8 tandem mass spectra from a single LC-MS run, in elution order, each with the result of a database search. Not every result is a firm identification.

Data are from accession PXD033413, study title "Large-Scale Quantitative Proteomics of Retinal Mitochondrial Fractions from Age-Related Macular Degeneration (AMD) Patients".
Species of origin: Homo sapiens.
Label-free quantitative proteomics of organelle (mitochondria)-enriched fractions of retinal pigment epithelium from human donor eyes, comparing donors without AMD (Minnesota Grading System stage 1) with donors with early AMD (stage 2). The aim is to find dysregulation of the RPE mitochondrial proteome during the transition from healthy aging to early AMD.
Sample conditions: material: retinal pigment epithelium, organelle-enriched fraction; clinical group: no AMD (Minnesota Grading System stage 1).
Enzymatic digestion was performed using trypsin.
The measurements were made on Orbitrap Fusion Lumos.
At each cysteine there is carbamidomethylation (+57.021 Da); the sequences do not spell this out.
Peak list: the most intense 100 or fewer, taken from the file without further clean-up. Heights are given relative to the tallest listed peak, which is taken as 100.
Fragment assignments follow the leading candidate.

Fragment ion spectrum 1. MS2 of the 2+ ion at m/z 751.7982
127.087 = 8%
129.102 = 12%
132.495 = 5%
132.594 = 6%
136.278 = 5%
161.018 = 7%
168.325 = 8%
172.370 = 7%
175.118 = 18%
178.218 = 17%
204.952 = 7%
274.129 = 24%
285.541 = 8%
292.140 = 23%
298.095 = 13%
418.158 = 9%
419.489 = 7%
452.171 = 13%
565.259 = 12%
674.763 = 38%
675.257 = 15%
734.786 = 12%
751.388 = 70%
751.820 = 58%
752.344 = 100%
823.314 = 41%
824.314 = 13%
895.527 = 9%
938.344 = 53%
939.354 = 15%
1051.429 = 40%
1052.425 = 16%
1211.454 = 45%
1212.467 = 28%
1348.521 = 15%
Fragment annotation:
175.118: y1
823.314: y7
938.344: y8
1051.429: y9
1211.454: y10
1348.521: y11
674.763: y11^2
292.140: b3
452.171: b4
565.259: b5
274.129: b3-18
127.087: a2
298.095: internal HC
824.314: y7 M+1
939.354: y8 M+1
1052.425: y9 M+1
1212.467: y10 M+1
Best match: GPHCLN(+0.98)GGQCMDR
Est. probability: 0.99
Calculated mass: 1501.5861 Da | Precursor mass error: -2.8 ppm | Explained intensity: 53% | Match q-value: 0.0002 | Taxon: Homo sapiens | Order not fixed by the main ion series: G1-P2, G7-D12

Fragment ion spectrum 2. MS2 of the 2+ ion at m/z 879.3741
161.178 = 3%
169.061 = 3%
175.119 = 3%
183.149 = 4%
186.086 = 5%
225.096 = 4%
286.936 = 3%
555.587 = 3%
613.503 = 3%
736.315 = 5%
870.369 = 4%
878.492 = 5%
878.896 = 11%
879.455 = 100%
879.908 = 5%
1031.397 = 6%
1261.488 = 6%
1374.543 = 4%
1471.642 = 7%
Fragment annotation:
1031.397: y10
1261.488: y12
1374.543: y13
1471.642: y14
736.315: y14^2
186.086: b2
169.061: b2-17
870.369: p-18^2
Best match: GQTPLTEGSEDLDGHSD
Est. probability: 0.90
Calculated mass: 1756.7388 Da | Precursor mass error: -2.9 ppm | Explained intensity: 21% | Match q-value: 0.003 | Taxon: Homo sapiens | Peptide ends: one end was not made by the enzyme | Order not fixed by the main ion series: G1-Q2, T6-E7, G8-D17

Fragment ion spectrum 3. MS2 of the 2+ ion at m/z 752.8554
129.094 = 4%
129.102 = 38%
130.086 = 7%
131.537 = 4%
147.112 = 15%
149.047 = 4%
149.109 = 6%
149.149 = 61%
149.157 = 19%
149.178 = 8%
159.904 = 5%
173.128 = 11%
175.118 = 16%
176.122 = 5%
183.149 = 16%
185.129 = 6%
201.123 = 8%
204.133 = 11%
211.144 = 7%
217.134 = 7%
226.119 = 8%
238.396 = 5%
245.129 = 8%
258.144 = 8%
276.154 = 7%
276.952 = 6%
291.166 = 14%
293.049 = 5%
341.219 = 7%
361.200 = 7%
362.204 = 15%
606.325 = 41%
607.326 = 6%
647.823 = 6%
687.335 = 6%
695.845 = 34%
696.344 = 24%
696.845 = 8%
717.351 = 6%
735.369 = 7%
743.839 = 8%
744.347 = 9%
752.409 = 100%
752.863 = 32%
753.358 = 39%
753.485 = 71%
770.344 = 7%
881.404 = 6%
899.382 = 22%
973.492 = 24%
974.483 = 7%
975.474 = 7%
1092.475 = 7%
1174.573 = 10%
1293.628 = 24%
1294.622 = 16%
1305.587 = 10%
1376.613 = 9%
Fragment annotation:
147.112: y1
204.133: y2
291.166: y3
362.204: y4
606.325: y6
735.369: y7
1305.587: y12
1376.613: y13
770.344: b7
899.382: b8
129.102: y1-18
130.086: y1-17
717.351: y7-18
743.839: p-18^2
744.347: p-17^2
607.326: y6 M+1
Best match: KAAD(-18.01)DTWEPFASGK
Est. probability: 0.35
Lower-ranked matches: KAADD(-18.01)TWEPFASGK - 0.35; KAADDT(-18.01)WEPFASGK - 0.15
Taxon: Homo sapiens

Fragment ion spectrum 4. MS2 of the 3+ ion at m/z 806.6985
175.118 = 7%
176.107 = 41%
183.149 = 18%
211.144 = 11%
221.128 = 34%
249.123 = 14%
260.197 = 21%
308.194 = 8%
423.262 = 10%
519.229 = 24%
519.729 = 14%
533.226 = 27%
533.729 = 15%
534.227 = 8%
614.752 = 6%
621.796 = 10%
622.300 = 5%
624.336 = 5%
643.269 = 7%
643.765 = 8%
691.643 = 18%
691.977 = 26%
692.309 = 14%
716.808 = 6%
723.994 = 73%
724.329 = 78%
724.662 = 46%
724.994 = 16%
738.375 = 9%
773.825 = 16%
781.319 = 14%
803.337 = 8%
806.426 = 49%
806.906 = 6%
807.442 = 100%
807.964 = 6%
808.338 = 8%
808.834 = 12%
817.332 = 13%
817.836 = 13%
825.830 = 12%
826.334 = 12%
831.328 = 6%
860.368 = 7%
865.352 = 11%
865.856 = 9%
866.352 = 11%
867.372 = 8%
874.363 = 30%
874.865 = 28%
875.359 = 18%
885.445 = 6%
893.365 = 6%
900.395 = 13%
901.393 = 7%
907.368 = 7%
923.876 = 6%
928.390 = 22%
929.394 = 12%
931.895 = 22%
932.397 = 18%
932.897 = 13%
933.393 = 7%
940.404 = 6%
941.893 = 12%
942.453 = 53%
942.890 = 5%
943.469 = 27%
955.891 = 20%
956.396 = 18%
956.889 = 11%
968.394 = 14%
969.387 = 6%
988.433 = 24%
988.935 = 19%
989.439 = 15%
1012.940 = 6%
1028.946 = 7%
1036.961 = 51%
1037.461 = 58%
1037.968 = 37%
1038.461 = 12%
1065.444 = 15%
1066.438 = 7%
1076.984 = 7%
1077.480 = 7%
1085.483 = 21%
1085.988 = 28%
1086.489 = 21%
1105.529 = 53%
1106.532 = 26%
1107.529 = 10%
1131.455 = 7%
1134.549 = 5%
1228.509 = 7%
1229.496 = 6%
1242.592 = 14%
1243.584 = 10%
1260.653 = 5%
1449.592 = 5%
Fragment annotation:
260.197: y2
423.262: y3
624.336: y5
738.375: y6
885.445: y7
942.453: y8
1105.529: y9
1242.592: y10
621.796: y10^2
867.372: y14^2
931.895: y15^2
988.433: y16^2
1036.961: y17^2
691.643: y17^3
1085.483: y18^2
723.994: y18^3
249.123: b2
1076.984: y18-17^2
221.128: a2
308.194: internal PPL
622.300: y10^2 M+1
691.977: y17^3 M+1
692.309: y17^3 M+2
724.329: y18^3 M+1
724.662: y18^3 M+2
724.994: y18^3 M+3
932.397: y15^2 M+1
932.897: y15^2 M+2
933.393: y15^2 M+3
988.935: y16^2 M+1
989.439: y16^2 M+2
1037.461: y17^2 M+1
1037.968: y17^2 M+2
1038.461: y17^2 M+3
1077.480: y18-17^2 M+1
1085.988: y18^2 M+1
1086.489: y18^2 M+2
1106.532: y9 M+1
1107.529: y9 M+2
Best match: FTPPLED(-18.01)SCFHYGFNSNYLK
Est. probability: 0.65
Lower-ranked matches: FTPPLEDS(-18.01)CFHYGFNSNYLK - 0.20
Taxon: Homo sapiens

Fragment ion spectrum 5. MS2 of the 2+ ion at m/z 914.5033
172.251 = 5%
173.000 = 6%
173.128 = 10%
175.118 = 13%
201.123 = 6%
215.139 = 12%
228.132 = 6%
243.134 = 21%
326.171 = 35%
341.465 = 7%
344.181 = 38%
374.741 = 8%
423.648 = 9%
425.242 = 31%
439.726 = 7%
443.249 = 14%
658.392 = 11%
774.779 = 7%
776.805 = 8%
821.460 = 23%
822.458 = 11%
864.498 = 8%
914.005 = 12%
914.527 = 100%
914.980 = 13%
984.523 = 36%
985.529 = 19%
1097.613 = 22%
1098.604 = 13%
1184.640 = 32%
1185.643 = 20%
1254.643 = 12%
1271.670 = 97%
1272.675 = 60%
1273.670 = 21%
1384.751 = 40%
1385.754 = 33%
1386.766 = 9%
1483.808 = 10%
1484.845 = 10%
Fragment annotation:
175.118: y1
658.392: y5
821.460: y6
984.523: y7
1097.613: y8
1184.640: y9
1271.670: y10
1384.751: y11
243.134: b2
344.181: b3
443.249: b4
1254.643: y10-17
326.171: b3-18
425.242: b4-18
215.139: a2
914.005: p^2
173.128: internal TV-28
201.123: internal TV
228.132: internal LN
822.458: y6 M+1
985.529: y7 M+1
1185.643: y9 M+1
1272.675: y10 M+1
1273.670: y10 M+2
1385.754: y11 M+1
1386.766: y11 M+2
Best match: LETVISSIYYQLNKR via the M+1 peak
Est. probability: 0.99
Calculated mass: 1825.9938 Da | Explained intensity: 75% | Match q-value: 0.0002 | Taxon: Homo sapiens | Order not fixed by the main ion series: L1-E2, Q11-K14

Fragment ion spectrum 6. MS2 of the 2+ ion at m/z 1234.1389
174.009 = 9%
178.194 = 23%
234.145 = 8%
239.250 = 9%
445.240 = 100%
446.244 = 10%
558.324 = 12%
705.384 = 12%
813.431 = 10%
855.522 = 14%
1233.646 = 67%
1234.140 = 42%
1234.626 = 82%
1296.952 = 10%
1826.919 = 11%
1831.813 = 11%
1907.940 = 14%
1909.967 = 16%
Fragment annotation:
234.145: y2
445.240: y4
558.324: y5
855.522: b8
1233.646: p^2
446.244: y4 M+1
1234.140: p^2 M+1
Best match: KKLDSLGLCSVSCALEFIPNSK via the M+1 peak
Est. probability: 0.60

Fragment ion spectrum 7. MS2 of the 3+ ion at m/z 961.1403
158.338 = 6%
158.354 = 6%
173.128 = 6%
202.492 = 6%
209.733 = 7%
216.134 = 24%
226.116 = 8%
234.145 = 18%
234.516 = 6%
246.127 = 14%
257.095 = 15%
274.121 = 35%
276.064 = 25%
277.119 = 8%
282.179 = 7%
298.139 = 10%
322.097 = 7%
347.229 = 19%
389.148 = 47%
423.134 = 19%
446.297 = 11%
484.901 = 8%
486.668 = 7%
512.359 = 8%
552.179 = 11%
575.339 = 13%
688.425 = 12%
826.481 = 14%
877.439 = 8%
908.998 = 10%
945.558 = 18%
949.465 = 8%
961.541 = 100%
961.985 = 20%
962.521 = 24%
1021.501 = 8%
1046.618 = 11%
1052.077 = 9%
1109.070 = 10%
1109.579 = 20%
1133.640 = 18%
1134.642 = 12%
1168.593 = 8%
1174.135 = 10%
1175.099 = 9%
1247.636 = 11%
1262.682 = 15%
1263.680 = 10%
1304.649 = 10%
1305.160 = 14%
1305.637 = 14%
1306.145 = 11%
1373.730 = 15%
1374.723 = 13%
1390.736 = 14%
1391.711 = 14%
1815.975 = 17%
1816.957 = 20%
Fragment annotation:
234.145: y2
347.229: y3
446.297: y4
575.339: y5
688.425: y6
945.558: y9
1046.618: y10
1133.640: y11
1262.682: y12
1390.736: y13
1815.975: y17
1109.070: y21^2
1304.649: y24^2
274.121: b2
389.148: b3
216.134: y2-18
1373.730: y13-17
246.127: a2
226.116: internal PQ
276.064: internal CD
277.119: internal FE
423.134: internal CDF
552.179: internal CDFE
1109.579: y21^2 M+1
1134.642: y11 M+1
1263.680: y12 M+1
1305.160: y24^2 M+1
1374.723: y13-17 M+1
Best match: ICDFEN(+0.98)ASKPQSIQESTGSIIEVLSK
Est. probability: 0.85
Lower-ranked matches: ICDFENASKPQ(+0.98)SIQESTGSIIEVLSK - 0.05
Calculated mass: 2880.4063 Da | Precursor mass error: -2.5 ppm | Explained intensity: 54% | Taxon: Homo sapiens | Order not fixed by the main ion series: I1-C2, F4-E5, N6-K9, P10-I13, G18-I20, S25-K26

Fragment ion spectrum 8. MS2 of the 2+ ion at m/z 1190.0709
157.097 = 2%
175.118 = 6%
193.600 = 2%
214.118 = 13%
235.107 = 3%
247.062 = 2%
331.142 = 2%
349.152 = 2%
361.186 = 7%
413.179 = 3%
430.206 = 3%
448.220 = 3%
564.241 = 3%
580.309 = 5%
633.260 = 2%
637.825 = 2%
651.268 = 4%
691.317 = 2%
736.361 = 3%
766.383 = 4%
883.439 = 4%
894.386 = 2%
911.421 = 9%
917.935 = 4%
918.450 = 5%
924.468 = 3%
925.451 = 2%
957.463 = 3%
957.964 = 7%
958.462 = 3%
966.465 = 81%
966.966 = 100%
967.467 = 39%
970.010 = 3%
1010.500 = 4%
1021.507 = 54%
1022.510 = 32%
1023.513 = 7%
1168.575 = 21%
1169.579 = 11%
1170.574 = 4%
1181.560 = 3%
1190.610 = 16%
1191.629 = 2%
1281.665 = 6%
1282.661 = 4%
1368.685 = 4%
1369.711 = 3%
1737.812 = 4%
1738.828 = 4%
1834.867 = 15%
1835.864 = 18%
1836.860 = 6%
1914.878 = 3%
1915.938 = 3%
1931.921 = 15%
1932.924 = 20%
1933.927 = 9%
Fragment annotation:
175.118: y1
580.309: y4
766.383: y5
1021.507: y8
1168.575: y9
1281.665: y10
1368.685: y11
1737.812: y15
1834.867: y16
917.935: y16^2
1931.921: y17
966.465: y17^2
214.118: b2
361.186: b3
448.220: b4
1914.878: y17-17
957.463: y17-18^2
957.964: y17-17^2
430.206: b4-18
1181.560: p-17^2
235.107: internal FS
349.152: internal NFS
564.241: internal PPGD(-18.01)TN
958.462: y17-17^2 M+1
966.966: y17^2 M+1
967.467: y17^2 M+2
1022.510: y8 M+1
1023.513: y8 M+2
1169.579: y9 M+1
1170.574: y9 M+2
1282.661: y10 M+1
1738.828: y15 M+1
1835.864: y16 M+1
1836.860: y16 M+2
1932.924: y17 M+1
1933.927: y17 M+2
Best match: VNFSPPGD(-18.01)TNSLFPGTWYLER
Est. probability: 0.65
Lower-ranked matches: VNFSPPGDT(-18.01)NSLFPGTWYLER - 0.25
Taxon: Homo sapiens